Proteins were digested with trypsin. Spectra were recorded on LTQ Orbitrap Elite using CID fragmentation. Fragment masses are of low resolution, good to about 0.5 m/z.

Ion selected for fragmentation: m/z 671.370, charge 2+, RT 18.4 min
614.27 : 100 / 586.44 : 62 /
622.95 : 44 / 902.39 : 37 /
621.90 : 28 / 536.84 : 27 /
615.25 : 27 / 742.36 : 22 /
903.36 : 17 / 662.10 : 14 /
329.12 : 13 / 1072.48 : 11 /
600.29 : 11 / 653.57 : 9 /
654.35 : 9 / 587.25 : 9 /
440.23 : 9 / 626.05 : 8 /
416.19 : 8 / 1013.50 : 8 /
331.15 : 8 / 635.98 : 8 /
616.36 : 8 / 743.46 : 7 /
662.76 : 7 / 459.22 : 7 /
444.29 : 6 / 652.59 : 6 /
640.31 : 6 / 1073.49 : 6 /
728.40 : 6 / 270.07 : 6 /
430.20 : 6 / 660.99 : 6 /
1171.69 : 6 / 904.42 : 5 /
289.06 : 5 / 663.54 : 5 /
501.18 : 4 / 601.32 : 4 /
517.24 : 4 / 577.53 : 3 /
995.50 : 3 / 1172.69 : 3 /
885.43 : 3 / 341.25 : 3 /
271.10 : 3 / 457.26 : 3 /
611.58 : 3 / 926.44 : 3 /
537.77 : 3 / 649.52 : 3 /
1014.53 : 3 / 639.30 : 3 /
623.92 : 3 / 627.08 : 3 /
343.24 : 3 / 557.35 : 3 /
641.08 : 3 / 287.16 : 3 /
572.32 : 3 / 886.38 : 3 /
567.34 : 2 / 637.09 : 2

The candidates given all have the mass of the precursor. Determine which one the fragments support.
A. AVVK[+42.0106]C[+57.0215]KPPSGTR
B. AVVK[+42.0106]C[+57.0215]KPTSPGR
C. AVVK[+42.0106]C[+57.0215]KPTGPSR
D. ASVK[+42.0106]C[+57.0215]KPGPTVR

Candidate B. Counting the matched b and y ions gives 13 for A, 17 for B, 15 for C and 3 for D.

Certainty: near certain, 99%
Fragment matches: b3 at 270.07, y3 at 329.12, y4 at 416.19, b4 at 440.23, y5 at 517.24, y9²⁺ at 536.84, a5 at 572.32, y10²⁺ at 586.44, b5 at 600.29, b5+i at 601.32, y6 at 614.27, y6+i at 615.25, precursor-H2O²⁺ at 662.10, b6 at 728.40, y7 at 742.36, y7+i at 743.46, y8-NH3 at 885.43, y8 at 902.39, y8+i at 903.36, b8 at 926.44, b9-H2O at 995.50, b9 at 1013.50, b9+i at 1014.53, y9 at 1072.48, y9+i at 1073.49, y10 at 1171.69, y10+i at 1172.69